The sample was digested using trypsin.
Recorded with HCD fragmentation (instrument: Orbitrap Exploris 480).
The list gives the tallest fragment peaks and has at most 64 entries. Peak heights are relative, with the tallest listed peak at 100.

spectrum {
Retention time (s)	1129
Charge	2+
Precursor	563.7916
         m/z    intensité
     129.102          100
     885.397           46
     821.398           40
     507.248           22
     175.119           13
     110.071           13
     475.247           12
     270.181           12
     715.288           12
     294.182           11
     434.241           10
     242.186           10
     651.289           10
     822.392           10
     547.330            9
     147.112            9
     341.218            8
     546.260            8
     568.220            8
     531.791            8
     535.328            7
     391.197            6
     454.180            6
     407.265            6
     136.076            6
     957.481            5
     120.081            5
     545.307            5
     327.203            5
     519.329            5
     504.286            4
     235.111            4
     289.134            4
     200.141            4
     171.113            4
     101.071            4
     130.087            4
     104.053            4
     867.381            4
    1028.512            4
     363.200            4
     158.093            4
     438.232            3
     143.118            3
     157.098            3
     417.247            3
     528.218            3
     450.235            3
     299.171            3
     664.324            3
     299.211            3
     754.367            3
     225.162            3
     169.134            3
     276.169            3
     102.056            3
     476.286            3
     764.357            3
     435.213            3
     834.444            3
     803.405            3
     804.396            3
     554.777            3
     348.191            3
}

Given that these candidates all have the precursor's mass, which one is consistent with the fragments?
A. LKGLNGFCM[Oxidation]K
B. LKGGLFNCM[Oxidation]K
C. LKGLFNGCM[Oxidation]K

C (LKGLFNGCM[Oxidation]K). Matching the b and y ions to the spectrum gives 6 for A, 5 for B and 8 for C.

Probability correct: 99%
Matched peaks: 129.102 -> y1-18; 885.397 -> y8; 821.398 -> y8-64; 507.248 -> y9^2; 475.247 -> y9-64^2; 715.288 -> y6; 242.186 -> b2; 651.289 -> y6-64; 147.112 -> y1; 568.220 -> y5; 531.791 -> precursor-64^2; 454.180 -> y4; 120.081 -> F immonium; 130.087 -> y1-17; 104.053 -> M immonium; 299.211 -> b3; 225.162 -> b2-17